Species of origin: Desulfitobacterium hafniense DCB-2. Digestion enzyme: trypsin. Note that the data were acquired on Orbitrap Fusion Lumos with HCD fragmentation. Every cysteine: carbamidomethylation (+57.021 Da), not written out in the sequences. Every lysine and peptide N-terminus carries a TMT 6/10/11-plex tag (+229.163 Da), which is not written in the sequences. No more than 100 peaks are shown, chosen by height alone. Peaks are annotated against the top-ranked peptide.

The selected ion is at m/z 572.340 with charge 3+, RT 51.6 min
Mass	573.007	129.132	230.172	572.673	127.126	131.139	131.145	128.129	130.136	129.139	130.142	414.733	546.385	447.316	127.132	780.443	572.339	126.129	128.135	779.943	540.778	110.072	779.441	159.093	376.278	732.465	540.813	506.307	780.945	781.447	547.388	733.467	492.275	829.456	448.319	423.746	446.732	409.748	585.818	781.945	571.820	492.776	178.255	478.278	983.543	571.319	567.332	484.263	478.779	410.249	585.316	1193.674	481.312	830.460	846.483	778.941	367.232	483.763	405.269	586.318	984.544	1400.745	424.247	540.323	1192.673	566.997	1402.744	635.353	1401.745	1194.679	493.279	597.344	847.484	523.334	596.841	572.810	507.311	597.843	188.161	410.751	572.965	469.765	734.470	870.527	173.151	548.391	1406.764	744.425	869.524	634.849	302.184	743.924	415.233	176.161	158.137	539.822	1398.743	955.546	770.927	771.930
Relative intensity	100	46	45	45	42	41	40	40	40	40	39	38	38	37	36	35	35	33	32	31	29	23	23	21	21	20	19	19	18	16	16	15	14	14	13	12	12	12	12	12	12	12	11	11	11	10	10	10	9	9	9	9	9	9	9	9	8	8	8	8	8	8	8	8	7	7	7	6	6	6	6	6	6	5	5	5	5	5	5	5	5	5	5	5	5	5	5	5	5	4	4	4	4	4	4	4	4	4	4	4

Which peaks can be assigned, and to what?
376.278 y1 +K | 447.316 y2 +A | 546.385 y3 +V | 732.465 y4 +W | 869.524 y5 +H | 1192.673 y8 +PPE | 596.841 y8++ | 367.232 b1 +H | 523.334 b2 +R | 846.483 b5 +PPE | 423.746 b5++ | 983.543 b6 +H | 492.275 b6++ | 585.316 b7++ +W | 634.849 b8++ +V | 506.307 b2-NH3 | 302.184 b3-NH3++ | 829.456 b5-NH3 | 483.763 b6-NH3++ | 955.546 a6 | 572.339 precursor+++ | 110.072 imm. H | 159.093 imm. W | 230.172 tag ion | 126.129 reporter | 127.126 reporter | 127.132 reporter | 128.129 reporter | 128.135 reporter | 129.132 reporter | 129.139 reporter | 130.136 reporter | 130.142 reporter | 131.139 reporter | 131.145 reporter | 424.247 b5++ isotope | 448.319 y2 isotope | 484.263 b6-NH3++ isotope | 492.776 b6++ isotope | 493.279 b6++ 2nd isotope | 507.311 b2-NH3 isotope | 547.388 y3 isotope | 548.391 y3 2nd isotope | 572.673 precursor+++ isotope | 585.818 b7++ isotope | 586.318 b7++ 2nd isotope | 597.344 y8++ isotope | 597.843 y8++ 2nd isotope | 635.353 b8++ isotope | 733.467 y4 isotope | 734.470 y4 2nd isotope | 830.460 b5-NH3 isotope | 847.484 b5 isotope | 870.527 y5 isotope | 984.544 b6 isotope | 1193.674 y8 isotope | 1194.679 y8 2nd isotope

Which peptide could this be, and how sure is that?
1. HRPPEHWVAK (confidence 99%)